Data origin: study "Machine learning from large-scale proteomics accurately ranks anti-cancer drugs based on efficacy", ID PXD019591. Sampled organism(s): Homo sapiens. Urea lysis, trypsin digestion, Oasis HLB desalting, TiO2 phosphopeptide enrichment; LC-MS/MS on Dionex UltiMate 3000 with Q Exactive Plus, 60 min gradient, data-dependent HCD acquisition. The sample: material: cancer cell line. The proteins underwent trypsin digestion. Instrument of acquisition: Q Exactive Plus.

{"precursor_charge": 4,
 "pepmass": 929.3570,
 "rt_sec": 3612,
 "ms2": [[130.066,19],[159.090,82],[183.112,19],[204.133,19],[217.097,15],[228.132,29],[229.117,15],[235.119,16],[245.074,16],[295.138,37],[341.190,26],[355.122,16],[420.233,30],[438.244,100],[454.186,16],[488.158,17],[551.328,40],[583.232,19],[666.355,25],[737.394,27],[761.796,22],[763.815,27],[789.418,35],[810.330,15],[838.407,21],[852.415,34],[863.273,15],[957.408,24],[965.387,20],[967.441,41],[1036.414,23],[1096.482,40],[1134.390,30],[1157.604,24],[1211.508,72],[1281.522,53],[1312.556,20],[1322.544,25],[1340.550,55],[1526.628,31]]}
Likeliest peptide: GAVENEEDLPELS(ph)DS(ph)GDEAAWEDEDDADLPHGK - 90%
Modifications: phosphorylation on S13 and phosphorylation on S15; Share of listed intensity explained: 68%; Organism: Homo sapiens; Precursor neutral mass: 3713.399 Da; Order not shown by the fragments: G1-V3, E4-L9, P10-A20, G32-K33
Assigned peaks: 204.133 -> y2; 341.190 -> y3; 438.244 -> y4; 551.328 -> y5; 666.355 -> y6; 737.394 -> y7; 852.415 -> y8; 967.441 -> y9; 1096.482 -> y10; 1211.508 -> y11; 1340.550 -> y12; 1526.628 -> y13; 763.815 -> y13++; 228.132 -> b3; 957.408 -> b9; 420.233 -> y4-H2O; 1322.544 -> y12-H2O; 454.186 -> b5-NH3; 583.232 -> b6-NH3; 229.117 -> internal-VE; 235.119 -> internal-PH; 245.074 -> internal-ED; 488.158 -> internal-NEED; 159.090 -> imm. W